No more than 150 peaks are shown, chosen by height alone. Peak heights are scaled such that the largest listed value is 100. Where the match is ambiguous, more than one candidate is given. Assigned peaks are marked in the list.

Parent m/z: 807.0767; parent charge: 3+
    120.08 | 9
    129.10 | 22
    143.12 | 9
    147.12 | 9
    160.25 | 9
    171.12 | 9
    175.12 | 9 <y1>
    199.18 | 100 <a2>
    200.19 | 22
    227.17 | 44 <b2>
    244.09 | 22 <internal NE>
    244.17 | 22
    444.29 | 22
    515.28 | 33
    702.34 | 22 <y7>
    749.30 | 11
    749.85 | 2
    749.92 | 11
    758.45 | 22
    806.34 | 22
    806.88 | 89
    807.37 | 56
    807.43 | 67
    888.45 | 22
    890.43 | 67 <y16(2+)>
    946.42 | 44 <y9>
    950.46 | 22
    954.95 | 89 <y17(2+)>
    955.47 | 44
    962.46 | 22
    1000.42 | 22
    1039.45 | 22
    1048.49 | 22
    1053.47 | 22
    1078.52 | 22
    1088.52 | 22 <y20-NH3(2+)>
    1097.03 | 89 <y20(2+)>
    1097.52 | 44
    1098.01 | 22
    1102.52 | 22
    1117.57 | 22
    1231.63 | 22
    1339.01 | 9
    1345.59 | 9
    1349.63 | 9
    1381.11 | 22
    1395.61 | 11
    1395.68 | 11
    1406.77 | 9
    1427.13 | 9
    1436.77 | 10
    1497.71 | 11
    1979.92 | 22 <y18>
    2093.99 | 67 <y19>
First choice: LIVNAETNEVYKVDETSGPQGR
Certainty: 0.90
Next best: none in contention
Modifications: none | Bond coverage: 8 of 21 | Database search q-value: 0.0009 | Order not shown by the fragments: T7-V13, D14-E15, T16-G21

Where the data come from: Schwanniomyces etchellsii was grown in freshwater-based (YPD) or seawater-based (SW-YPD) medium and sampled at different growth stages. Proteomes were compared to find molecular features behind its halotolerance. Experimental condition: organism: Schwanniomyces etchellsii; strain: CECT 11406; material: yeast cells. Digestion was done with trypsin. MS instrument: TripleTOF 6600+.